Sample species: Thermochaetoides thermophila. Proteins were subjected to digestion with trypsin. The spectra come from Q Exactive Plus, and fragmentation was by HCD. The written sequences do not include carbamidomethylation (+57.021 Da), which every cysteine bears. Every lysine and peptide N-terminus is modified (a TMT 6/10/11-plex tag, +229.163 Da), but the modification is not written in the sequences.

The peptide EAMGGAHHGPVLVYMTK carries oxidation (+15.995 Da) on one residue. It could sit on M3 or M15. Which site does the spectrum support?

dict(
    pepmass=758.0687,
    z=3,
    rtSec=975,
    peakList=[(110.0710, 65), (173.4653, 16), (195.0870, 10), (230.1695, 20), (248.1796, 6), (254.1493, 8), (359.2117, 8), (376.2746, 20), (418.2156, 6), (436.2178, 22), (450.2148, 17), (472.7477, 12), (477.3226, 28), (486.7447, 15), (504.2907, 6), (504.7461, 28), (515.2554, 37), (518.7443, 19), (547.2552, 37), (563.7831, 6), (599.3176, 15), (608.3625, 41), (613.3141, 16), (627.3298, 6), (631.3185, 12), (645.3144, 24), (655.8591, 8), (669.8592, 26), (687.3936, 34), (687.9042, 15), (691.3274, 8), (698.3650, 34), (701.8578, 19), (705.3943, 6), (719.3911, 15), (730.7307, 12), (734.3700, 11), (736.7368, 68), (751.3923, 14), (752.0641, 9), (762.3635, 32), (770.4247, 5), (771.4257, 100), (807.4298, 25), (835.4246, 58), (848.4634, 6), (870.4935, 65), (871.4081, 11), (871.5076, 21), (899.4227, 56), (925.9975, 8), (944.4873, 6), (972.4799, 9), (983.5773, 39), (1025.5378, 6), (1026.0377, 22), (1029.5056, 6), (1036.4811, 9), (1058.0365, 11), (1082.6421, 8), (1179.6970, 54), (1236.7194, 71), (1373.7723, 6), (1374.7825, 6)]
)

Checked against y4 at 771.4257, y5 at 870.4935 and y9 at 1236.7194: M3 fits, no fit for M15. Modified at M3: EAM(+15.99)GGAHHGPVLVYMTK.

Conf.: 0.99
Peak annotations:
- y4, 771.4257
- y9, 1236.7194
- parent-CH4SO³⁺, 736.7368
- immonium H, 110.0710
- y5, 870.4935
- b7-CH4SO, 835.4246
- b7, 899.4227
- y8, 1179.6970
- y3, 608.3625
- y6, 983.5773
- b9²⁺, 547.2552
- b6-CH4SO, 698.3650
- y10²⁺, 687.3936
- b6, 762.3635
- y2, 477.3226
- b11²⁺, 645.3144
- y1, 376.2746
- cleaved tag, 230.1695
- b12²⁺, 701.8578
- b8²⁺, 518.7443
- b7²⁺, 450.2148
- b13²⁺, 751.3923
- a6, 734.3700
- int. HG, 195.0870
- b8-CH4SO, 972.4799
- parent-H2O³⁺, 752.0641
- b8, 1036.4811
- y7, 1082.6421
- b5, 691.3274
- int. GPV, 254.1493
- b1, 359.2117
- b9-CH4SO, 1029.5056
- b5-CH4SO, 627.3298
- y10 isotope, 1374.7825
- y14²⁺, 848.4634
- y10, 1373.7723